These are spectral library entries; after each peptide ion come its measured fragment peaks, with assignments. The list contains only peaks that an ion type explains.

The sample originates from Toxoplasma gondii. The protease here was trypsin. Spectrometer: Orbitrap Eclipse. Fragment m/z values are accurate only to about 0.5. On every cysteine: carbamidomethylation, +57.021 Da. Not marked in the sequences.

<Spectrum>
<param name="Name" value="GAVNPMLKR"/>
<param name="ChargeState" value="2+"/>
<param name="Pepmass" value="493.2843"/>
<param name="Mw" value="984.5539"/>
<peakList>
  <ion m_z="86.10" h="13" label="L/I immonium"/>
  <ion m_z="101.06" h="10" label="a2"/>
  <ion m_z="129.02" h="16" label="b2"/>
  <ion m_z="175.13" h="17" label="y1"/>
  <ion m_z="228.14" h="17" label="b3"/>
  <ion m_z="322.87" h="25" label="y5++"/>
  <ion m_z="342.29" h="8" label="b4"/>
  <ion m_z="379.83" h="17" label="y6++"/>
  <ion m_z="547.32" h="12" label="y4"/>
  <ion m_z="548.34" h="3" label="y4 isotope"/>
  <ion m_z="627.42" h="4" label="y5-NH3"/>
  <ion m_z="644.50" h="100" label="y5"/>
  <ion m_z="645.45" h="33" label="y5 isotope"/>
  <ion m_z="741.52" h="12" label="y6-NH3"/>
  <ion m_z="742.51" h="5" label="y6-NH3 isotope"/>
  <ion m_z="758.47" h="46" label="y6"/>
  <ion m_z="759.52" h="19" label="y6 isotope"/>
  <ion m_z="857.54" h="8" label="y7"/>
  <ion m_z="858.54" h="5" label="y7 isotope"/>
</peakList>
</Spectrum>
Assignment confidence: 0.99

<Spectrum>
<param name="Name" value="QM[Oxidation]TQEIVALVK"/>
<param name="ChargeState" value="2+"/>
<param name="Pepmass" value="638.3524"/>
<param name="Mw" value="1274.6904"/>
<peakList>
  <ion m_z="86.23" h="29" label="L/I immonium"/>
  <ion m_z="101.07" h="28" label="a1"/>
  <ion m_z="129.02" h="27" label="y1-H2O"/>
  <ion m_z="147.13" h="42" label="y1"/>
  <ion m_z="228.12" h="22" label="y2-H2O"/>
  <ion m_z="359.24" h="27" label="y3"/>
  <ion m_z="386.37" h="22" label="y7++"/>
  <ion m_z="430.26" h="25" label="y4"/>
  <ion m_z="529.39" h="28" label="y5"/>
  <ion m_z="617.23" h="19" label="b5-NH3"/>
  <ion m_z="629.22" h="62" label="p-H2O++"/>
  <ion m_z="642.33" h="25" label="y6"/>
  <ion m_z="771.48" h="100" label="y7"/>
  <ion m_z="772.50" h="49" label="y7 isotope"/>
  <ion m_z="899.57" h="29" label="y8"/>
</peakList>
</Spectrum>
Assignment confidence: 0.99